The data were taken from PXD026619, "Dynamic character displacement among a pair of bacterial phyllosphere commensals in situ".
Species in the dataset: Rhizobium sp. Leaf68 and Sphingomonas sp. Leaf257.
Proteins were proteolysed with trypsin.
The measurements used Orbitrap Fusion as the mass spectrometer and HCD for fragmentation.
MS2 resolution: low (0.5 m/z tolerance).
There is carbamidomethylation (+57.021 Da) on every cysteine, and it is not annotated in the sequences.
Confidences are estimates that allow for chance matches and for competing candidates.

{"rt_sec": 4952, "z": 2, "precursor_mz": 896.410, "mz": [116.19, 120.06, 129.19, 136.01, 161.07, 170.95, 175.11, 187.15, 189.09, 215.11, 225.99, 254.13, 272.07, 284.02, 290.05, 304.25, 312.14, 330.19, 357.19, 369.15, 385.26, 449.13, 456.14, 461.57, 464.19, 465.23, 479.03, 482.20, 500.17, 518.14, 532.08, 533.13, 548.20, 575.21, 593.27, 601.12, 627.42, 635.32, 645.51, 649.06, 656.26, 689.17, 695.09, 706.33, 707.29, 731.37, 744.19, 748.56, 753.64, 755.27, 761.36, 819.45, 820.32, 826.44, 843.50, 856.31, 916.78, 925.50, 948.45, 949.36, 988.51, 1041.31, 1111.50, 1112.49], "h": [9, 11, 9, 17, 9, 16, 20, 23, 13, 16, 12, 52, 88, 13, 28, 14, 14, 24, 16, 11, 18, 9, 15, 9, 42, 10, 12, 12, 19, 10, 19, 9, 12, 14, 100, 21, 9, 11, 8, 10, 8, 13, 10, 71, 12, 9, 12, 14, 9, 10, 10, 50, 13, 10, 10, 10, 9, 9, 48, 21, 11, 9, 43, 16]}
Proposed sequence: STTIDYYELLECER (0.99)
Elemental formula: C77H118N18O29S
Calculated mass: 1790.8033 Da
Intensity explained: 56%
Cleavages seen: 11 of 13
From protein: Chaperone protein DnaJ (dnaJ, A0ABU5LTZ6)
Fragment annotation: 136.01 (Y immonium), 161.07 (a2+), 175.11 (y1+), 189.09 (b2+), 272.07 (b3-H2O+), 290.05 (b3+), 304.25 (y2+), 385.26 (b4-H2O+), 464.19 (y3+), 465.23 (y3+ isotope), 500.17 (b5-H2O+), 518.14 (b5+), 575.21 (y4-H2O+), 593.27 (y4+), 706.33 (y5+), 707.29 (y5+ isotope), 819.45 (y6+), 820.32 (y6+ isotope), 826.44 (b7-H2O+), 948.45 (y7+), 949.36 (y7+ isotope), 1111.50 (y8+), 1112.49 (y8+ isotope)